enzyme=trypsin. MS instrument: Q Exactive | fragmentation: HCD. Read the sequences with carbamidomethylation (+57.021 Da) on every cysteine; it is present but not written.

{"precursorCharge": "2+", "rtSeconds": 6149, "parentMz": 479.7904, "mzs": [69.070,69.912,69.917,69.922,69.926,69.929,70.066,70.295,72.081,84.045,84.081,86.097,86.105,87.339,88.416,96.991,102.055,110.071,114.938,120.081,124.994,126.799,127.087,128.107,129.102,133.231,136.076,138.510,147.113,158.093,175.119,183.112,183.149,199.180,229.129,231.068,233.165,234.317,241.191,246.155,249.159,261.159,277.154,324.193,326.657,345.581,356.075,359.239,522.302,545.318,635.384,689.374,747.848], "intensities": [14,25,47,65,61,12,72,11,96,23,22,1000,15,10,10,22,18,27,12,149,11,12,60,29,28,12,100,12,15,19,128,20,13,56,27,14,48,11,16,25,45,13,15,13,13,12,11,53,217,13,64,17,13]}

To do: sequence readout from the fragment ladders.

Precursor at m/z 479.7904 and 2+, hence neutral mass 957.566 Da.

Reading the y ions from the C-terminus, with water plus a proton (19.018) as the start:
y1 175.119: +156.101 = R
y2 246.155: +71.036 = A
y3 359.239: +113.084 = L/I
y4 522.302: +163.063 = Y
y5 635.384: +113.082 = L/I
Interval from the last y ion to the full peptide (MH+): 323.19 = a gap of unknown composition

Together the steps give [323.19]LYLAR, with each open stretch written as its mass. L is written for L/I.

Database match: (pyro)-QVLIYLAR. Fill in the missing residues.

323.19 Da is (pyro)-QVL, whose residues add up to 323.185.
Its calculated mass is 957.565 Da, and the precursor gives 957.566.

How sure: 99%
Peaks accounted for:
m/z 86.10: imm. L/I
m/z 522.30: y4+
m/z 175.12: y1+
m/z 136.08: imm. Y
m/z 72.08: imm. V
m/z 635.38: y5+
m/z 359.24: y3+
m/z 249.16: internal-IY-CO
m/z 229.13: y2-NH3+
m/z 246.16: y2+
m/z 84.05: a1+
m/z 183.11: a2+
m/z 158.09: y1-NH3+
m/z 277.15: internal-IY
m/z 324.19: b3+